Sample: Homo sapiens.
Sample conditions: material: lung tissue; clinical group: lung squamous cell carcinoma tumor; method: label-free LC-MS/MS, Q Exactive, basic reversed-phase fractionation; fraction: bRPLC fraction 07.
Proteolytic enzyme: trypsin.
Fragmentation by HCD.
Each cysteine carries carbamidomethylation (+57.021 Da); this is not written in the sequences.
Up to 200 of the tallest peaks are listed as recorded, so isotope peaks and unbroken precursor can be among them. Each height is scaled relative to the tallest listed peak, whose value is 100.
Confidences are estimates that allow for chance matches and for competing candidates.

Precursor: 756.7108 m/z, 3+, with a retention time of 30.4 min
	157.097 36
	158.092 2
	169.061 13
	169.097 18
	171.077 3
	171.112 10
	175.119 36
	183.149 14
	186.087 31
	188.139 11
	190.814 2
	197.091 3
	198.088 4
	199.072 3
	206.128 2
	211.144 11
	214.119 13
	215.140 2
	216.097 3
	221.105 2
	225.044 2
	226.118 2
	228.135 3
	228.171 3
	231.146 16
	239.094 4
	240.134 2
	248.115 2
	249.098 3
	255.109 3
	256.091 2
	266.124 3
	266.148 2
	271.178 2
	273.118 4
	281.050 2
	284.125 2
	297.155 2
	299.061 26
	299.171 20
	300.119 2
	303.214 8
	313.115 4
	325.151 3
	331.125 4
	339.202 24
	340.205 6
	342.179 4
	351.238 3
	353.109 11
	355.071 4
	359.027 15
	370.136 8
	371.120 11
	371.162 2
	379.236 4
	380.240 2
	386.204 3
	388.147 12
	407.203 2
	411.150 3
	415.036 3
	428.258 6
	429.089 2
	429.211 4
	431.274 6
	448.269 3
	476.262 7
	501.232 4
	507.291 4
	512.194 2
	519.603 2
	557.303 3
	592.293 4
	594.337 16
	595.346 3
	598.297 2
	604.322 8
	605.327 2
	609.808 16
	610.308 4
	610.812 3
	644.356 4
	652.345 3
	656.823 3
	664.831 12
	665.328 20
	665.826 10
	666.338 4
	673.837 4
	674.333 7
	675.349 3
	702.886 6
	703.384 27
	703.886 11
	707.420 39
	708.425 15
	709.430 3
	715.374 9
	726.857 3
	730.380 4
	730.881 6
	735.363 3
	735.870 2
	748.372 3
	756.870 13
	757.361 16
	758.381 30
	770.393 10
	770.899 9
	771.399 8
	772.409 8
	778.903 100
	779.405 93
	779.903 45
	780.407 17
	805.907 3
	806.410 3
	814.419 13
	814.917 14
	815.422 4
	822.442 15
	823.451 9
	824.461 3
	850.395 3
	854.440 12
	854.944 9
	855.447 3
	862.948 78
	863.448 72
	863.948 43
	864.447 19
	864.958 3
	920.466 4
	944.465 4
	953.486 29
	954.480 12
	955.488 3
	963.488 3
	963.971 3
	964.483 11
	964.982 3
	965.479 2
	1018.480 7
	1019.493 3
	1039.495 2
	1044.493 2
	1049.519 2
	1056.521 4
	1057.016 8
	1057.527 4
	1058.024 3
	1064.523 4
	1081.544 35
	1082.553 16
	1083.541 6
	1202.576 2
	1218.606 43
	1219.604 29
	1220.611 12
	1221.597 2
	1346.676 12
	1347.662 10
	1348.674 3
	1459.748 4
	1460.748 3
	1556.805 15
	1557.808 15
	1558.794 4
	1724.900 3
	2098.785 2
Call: (carb)-LGQSDPAPLQHQMDIYQKR
Assignment confidence: confident, 99%
Alternatives: none found
Mods: carbamylation on the N-terminus; Chemical formula: C97H154N30O31S; Theoretical neutral mass: 2267.1117 Da; Intensity explained: 73%; Bonds covered: 18 of 18
Explained peaks:
157.097 → b1
158.092 → y1-NH3
169.097 → int(PA)
175.119 → y1
183.149 → int(PL-CO)
186.087 → int(GQ)
198.088 → int(QS-H2O)
211.144 → int(PL)
214.119 → b2
216.097 → int(QS)
255.109 → int(GQS-H2O)
266.124 → int(QH)
266.148 → int(PAP)
273.118 → int(GQS)
284.125 → int(DPA)
300.119 → int(SDP)
303.214 → y2
313.115 → int(QSD-H2O)
325.151 → b3-NH3
331.125 → int(QSD)
339.202 → int(PLQ)
340.205 → int(PLQ) M+1
342.179 → b3
379.236 → int(PAPL)
380.240 → int(PAPL) M+1
388.147 → int(GQSD)
429.211 → b4
431.274 → y3
476.262 → int(PLQH)
507.291 → int(PAPLQ)
512.194 → int(HQMD)
594.337 → y4
595.346 → y4 M+1
604.322 → int(PLQHQ)
605.327 → int(PLQHQ) M+1
609.808 → y9^2+
610.308 → y9^2+ M+1
610.812 → y9^2+ M+2
644.356 → int(PAPLQH)
664.831 → y10-H2O^2+
665.328 → y10-NH3^2+
665.826 → y10-NH3^2+ M+1
673.837 → y10^2+
707.420 → y5
708.425 → y5 M+1
709.430 → y5 M+2
730.380 → y11^2+
730.881 → y11^2+ M+1
735.363 → int(PLQHQM)
770.393 → y12-NH3^2+
770.899 → y12-NH3^2+ M+1
771.399 → y12-NH3^2+ M+2
778.903 → y12^2+
779.405 → y12^2+ M+1
779.903 → y12^2+ M+2
780.407 → y12^2+ M+3
805.907 → y13-NH3^2+
806.410 → y13-NH3^2+ M+1
814.419 → y13^2+
814.917 → y13^2+ M+1
815.422 → y13^2+ M+2
822.442 → y6
823.451 → y6 M+1
824.461 → y6 M+2
854.440 → y14-NH3^2+
854.944 → y14-NH3^2+ M+1
855.447 → y14-NH3^2+ M+2
862.948 → y14^2+
863.448 → y14^2+ M+1
863.948 → y14^2+ M+2
864.447 → y14^2+ M+3
920.466 → y15^2+
953.486 → y7
963.971 → y16^2+
1056.521 → y18^2+
1057.016 → y18^2+ M+1
1057.527 → y18^2+ M+2
1058.024 → y18^2+ M+3
1064.523 → y8-NH3
1081.544 → y8
1082.553 → y8 M+1
1218.606 → y9
1219.604 → y9 M+1
1220.611 → y9 M+2
1346.676 → y10
1459.748 → y11
1460.748 → y11 M+1
1556.805 → y12
1557.808 → y12 M+1
1724.900 → y14